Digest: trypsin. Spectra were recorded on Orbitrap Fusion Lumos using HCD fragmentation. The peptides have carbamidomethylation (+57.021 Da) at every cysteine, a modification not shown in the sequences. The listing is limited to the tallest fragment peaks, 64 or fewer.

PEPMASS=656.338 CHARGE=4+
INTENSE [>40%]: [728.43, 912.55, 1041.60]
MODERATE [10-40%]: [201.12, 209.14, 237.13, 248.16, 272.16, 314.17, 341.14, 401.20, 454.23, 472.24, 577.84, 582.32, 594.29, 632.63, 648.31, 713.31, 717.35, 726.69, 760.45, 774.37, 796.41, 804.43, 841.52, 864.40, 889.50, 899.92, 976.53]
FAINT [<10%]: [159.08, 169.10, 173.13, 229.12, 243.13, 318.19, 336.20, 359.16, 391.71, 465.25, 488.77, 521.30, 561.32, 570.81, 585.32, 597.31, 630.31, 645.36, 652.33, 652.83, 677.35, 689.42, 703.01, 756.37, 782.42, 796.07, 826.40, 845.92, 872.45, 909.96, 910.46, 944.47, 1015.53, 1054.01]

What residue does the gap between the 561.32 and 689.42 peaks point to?
The gap comes to 128.10. The residue that fits is lysine (K), residue mass 128.09.

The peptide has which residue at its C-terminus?
Lysine (K)

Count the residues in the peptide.
23 amino acid residues.

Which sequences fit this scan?
  HVVEEPLKDEQENVSEAKDVVTK (confidence 99%)

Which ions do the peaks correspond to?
{"a2": 209.14, "b2": 237.13, "y2": 248.16, "y5-H2O 2+": 272.16, "int DVV": 314.17, "b3-H2O": 318.19, "b3": 336.20, "b4": 465.25, "y9 2+": 488.77, "y5": 561.32, "b5": 594.29, "b11 2+": 652.83, "y6": 689.42, "b12 2+": 717.35, "y7": 760.45, "b13 2+": 774.37, "y21 3+": 796.07, "y21 3+ isotope": 796.41, "b7": 804.43, "y15 2+": 845.92, "y8": 889.50, "y16 2+": 909.96, "y16 2+ isotope": 910.46, "y9": 976.53}
Likely interfering peptide: SAIEALPENLKK, charge 2, m/z 656.88; its peaks: b2 159.08, b4 401.20, b5 472.24, b6 585.32, y6 728.43, y7 841.52, y8 912.55, y9 1041.60